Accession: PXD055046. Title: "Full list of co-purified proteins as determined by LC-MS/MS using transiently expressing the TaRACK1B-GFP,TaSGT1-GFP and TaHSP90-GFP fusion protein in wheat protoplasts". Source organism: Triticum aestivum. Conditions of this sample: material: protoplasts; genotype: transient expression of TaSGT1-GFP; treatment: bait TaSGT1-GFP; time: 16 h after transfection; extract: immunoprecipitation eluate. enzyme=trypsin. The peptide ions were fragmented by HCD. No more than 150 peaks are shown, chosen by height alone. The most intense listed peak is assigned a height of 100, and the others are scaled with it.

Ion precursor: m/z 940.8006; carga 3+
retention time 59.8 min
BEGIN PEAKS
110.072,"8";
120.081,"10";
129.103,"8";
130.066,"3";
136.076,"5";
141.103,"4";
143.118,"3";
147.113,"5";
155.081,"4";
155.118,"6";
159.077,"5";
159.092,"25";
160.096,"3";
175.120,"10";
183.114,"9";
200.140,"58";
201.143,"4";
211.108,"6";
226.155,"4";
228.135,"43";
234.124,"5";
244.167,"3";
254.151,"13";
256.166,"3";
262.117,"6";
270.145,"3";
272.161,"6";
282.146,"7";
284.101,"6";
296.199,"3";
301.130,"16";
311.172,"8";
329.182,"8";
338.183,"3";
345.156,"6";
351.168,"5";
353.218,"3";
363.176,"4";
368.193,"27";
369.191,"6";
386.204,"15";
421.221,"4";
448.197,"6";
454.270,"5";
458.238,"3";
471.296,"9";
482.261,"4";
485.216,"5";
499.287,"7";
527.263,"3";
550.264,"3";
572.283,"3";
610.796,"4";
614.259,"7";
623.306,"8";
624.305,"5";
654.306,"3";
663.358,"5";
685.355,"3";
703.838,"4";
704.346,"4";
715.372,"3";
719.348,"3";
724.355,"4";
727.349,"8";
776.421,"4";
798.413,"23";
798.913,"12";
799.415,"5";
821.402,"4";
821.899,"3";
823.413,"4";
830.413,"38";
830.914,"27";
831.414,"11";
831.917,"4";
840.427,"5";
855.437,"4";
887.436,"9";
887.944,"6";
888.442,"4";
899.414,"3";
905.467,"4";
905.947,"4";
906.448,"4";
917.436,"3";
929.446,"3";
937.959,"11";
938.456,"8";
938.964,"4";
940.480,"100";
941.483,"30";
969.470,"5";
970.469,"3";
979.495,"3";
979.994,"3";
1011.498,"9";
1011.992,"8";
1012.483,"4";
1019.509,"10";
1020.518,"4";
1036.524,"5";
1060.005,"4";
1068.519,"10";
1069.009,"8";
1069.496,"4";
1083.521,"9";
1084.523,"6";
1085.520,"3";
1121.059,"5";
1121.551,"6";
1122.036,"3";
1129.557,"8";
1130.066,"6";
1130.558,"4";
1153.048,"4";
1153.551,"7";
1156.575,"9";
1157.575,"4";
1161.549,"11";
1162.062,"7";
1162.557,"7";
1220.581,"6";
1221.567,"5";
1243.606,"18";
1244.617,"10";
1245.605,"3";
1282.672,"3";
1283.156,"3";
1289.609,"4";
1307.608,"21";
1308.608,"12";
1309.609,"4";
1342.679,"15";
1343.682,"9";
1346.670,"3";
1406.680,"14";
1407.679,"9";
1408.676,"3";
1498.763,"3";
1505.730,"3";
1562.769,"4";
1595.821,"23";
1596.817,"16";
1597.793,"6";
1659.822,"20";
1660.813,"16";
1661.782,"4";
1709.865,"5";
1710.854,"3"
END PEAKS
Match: NLTGIWNFTNPGVVSHNEILEM(ox)YR
Chance of being right: 99%
Chemical formula: C126H190N34O38S
Monoisotopic mass: 2819.3701 Da
Intensity explained: 69%
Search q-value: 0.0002
Order not shown by the fragments: N1-L2
Annotation: 175.12 = y1, 338.18 = y2, 485.22 = y3, 614.26 = y4, 727.35 = y5, 840.43 = y6, 969.47 = y7, 1083.52 = y8, 1220.58 = y9, 610.80 = y9²⁺, 1307.61 = y10, 654.31 = y10²⁺, 1406.68 = y11, 703.84 = y11²⁺, 1505.73 = y12, 1562.77 = y13, 1659.82 = y14, 830.41 = y14²⁺, 887.44 = y15²⁺, 937.96 = y16²⁺, 1011.50 = y17²⁺, 1068.52 = y18²⁺, 831.41 = y21³⁺, 228.14 = b2, 329.18 = b3, 386.20 = b4, 499.29 = b5, 685.36 = b6, 1161.55 = b10, 421.22 = y3-CH4SO, 550.26 = y4-CH4SO, 823.41 = y6-NH3, 1156.58 = y9-CH4SO, 1243.61 = y10-CH4SO, 1289.61 = y10-H2O, 1342.68 = y11-CH4SO, 1498.76 = y13-CH4SO, 1595.82 = y14-CH4SO, 798.41 = y14-CH4SO²⁺, 821.40 = y14-H2O²⁺, 1709.87 = y15-CH4SO, 855.44 = y15-CH4SO²⁺, 979.50 = y17-CH4SO²⁺, 1060.01 = y18-NH3²⁺, 1153.05 = y19-NH3²⁺, 211.11 = b2-NH3, 311.17 = b3-H2O, 368.19 = b4-H2O, 482.26 = b5-NH3, 929.45 = b8-NH3, 200.14 = a2, 471.30 = a5, 155.08 = internal-PG, 159.08 = internal-TG, 234.12 = internal-NF-CO, 254.15 = internal-PGV, 256.17 = internal-GVV, 262.12 = internal-NF, 272.16 = internal-LTG, 301.13 = internal-WN, 353.22 = internal-PGVV, 448.20 = internal-WNF, 458.24 = internal-TGIW, 110.07 = Imm-H, 120.08 = Imm-F, 136.08 = Imm-Y, 159.09 = Imm-W, 160.10 = Imm-W M+1, 201.14 = a2 M+1, 798.91 = y14-CH4SO²⁺ M+1, 799.42 = y14-CH4SO²⁺ M+2, 821.90 = y14-H2O²⁺ M+1, 830.91 = y14²⁺ M+1, 887.94 = y15²⁺ M+1, 888.44 = y15²⁺ M+2, 938.46 = y16²⁺ M+1, 938.96 = y16²⁺ M+2, 970.47 = y7 M+1, 979.99 = y17-CH4SO²⁺ M+1, 1011.99 = y17²⁺ M+1, 1084.52 = y8 M+1, 1085.52 = y8 M+2, 1153.55 = y19-NH3²⁺ M+1, 1157.58 = y9-CH4SO M+1, 1162.56 = b10 M+1, 1244.62 = y10-CH4SO M+1, 1308.61 = y10 M+1, 1309.61 = y10 M+2, 1343.68 = y11-CH4SO M+1, 1407.68 = y11 M+1, 1408.68 = y11 M+2, 1596.82 = y14-CH4SO M+1, 1660.81 = y14 M+1, 1710.85 = y15-CH4SO M+1